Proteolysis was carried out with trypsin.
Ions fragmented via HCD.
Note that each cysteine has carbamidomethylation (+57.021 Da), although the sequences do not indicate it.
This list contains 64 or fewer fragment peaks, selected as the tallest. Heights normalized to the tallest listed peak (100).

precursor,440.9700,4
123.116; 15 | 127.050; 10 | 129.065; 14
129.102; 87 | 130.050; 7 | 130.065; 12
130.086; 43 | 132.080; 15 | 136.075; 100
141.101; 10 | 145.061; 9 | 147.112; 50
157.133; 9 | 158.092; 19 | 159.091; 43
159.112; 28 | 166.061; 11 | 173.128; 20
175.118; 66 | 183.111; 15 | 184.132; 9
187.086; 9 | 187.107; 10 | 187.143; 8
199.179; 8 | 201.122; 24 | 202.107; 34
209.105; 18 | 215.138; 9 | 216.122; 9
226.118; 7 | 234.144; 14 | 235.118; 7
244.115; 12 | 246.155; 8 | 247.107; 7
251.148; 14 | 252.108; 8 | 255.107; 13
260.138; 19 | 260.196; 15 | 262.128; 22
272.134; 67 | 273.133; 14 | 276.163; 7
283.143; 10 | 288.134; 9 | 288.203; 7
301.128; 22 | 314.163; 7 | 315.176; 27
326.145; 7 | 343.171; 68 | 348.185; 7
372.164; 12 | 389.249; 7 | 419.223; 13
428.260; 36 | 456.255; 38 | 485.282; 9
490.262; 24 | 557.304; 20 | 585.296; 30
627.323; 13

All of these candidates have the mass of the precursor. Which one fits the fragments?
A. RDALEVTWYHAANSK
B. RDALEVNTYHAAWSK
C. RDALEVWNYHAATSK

A; RDALEVTWYHAANSK.

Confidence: very strong, 99%
Assigned peaks: 129.102 y1-H2O; 130.086 y1-NH3; 136.075 Y immonium; 147.112 y1; 159.091 W immonium; 173.128 VT-CO internal; 183.111 VT-H2O internal; 201.122 VT internal; 209.105 HA internal; 234.144 y2; 255.107 b2-NH3; 260.138 TW-CO internal; 272.134 b2; 273.133 YH-CO internal; 288.134 TW internal; 301.128 YH internal; 314.163 y6++; 315.176 a3; 326.145 b3-NH3; 343.171 b3; 348.185 y3; 372.164 YHA internal; 419.223 y4; 428.260 a4; 456.255 b4; 490.262 y5; 557.304 a5; 585.296 b5; 627.323 y6